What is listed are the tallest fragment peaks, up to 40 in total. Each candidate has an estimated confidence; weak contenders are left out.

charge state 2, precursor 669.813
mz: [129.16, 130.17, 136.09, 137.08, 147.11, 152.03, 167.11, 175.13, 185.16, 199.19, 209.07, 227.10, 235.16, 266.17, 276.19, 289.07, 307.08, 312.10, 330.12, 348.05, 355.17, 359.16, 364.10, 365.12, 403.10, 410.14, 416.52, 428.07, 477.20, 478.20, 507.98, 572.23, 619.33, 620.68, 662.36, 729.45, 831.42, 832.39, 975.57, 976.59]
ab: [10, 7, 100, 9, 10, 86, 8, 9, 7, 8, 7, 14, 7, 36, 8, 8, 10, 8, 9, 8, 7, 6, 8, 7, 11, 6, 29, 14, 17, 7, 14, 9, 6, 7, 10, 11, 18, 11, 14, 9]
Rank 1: S[+79.9663]PVLQDTEIEK (confidence 0.99)
Elemental formula: C54H92N13O24P | Intensity explained: 22% | Bonds covered: 5 of 10 | From protein: E3 ubiquitin-protein ligase RNF168 (Rnf168, Q80XJ2) | Species: Mus musculus | Measured neutral mass: 1337.611 Da
Marked peaks:
m/z 129.16: y1-H2O
m/z 147.11: y1
m/z 167.11: b2-H3PO4
m/z 266.17: b3-H3PO4
m/z 276.19: y2
m/z 364.10: b3
m/z 477.20: b4
m/z 478.20: b4 M+1
m/z 619.33: y5
m/z 975.57: y8
m/z 976.59: y8 M+1

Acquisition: Taxonomy: Mus musculus. Analysis was carried out on Orbitrap Fusion Lumos. Low-resolution MS/MS; allow 0.5 m/z on fragment masses.